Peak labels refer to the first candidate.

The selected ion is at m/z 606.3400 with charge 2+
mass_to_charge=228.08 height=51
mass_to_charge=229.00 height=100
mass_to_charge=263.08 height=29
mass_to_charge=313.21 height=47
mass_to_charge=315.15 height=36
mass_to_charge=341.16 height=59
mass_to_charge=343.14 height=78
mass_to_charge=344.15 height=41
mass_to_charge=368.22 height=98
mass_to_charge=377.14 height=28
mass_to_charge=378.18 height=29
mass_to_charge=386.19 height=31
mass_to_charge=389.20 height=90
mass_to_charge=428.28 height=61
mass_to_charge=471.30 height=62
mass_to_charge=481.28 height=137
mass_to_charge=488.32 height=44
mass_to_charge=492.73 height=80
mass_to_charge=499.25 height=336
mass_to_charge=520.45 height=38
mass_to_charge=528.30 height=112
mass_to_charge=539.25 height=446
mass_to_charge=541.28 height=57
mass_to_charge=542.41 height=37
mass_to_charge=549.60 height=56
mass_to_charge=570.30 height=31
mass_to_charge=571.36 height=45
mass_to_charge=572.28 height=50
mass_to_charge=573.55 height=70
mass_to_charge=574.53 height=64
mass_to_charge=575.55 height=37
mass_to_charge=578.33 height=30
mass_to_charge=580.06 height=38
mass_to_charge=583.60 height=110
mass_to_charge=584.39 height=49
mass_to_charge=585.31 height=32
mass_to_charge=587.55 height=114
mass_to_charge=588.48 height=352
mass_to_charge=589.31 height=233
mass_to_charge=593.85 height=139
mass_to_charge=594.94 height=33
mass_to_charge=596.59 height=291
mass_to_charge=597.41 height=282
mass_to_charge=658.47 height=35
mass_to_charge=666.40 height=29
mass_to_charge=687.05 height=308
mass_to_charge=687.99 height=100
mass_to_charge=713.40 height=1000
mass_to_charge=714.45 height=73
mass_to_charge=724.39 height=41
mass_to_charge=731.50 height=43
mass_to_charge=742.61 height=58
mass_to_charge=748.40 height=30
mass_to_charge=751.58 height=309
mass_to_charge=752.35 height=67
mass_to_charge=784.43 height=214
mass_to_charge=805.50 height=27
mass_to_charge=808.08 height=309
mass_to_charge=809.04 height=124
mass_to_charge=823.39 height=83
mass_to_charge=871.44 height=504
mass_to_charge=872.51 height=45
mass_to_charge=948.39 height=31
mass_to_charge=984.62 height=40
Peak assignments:
m/z 713.40: y7
m/z 871.44: y9
m/z 499.25: b6
m/z 784.43: y8
m/z 481.28: b6-H2O
m/z 528.30: y11++
m/z 389.20: y3
m/z 823.39: b10
m/z 492.73: y10++
m/z 714.45: y7 isotope
m/z 428.28: b5
m/z 341.16: b4
m/z 541.28: y5-H2O
m/z 228.08: b3
m/z 313.21: a4
m/z 872.51: y9 isotope
m/z 488.32: y4
m/z 724.39: b9
m/z 984.62: y10
m/z 578.33: b7-H2O
m/z 805.50: b10-H2O
Peptide: GVAISAPGAVNQK (99%)
Modifications: none
Theoretical neutral mass: 1210.6670 Da
Precursor error: -1.3 ppm
Bond coverage: 7 of 12
Precursor neutral mass: 1210.665 Da

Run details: Proteins were proteolysed with trypsin. Precursors were fragmented using CID; instrument: LTQ Orbitrap Velos. Low-resolution MS/MS; allow 0.5 m/z on fragment masses.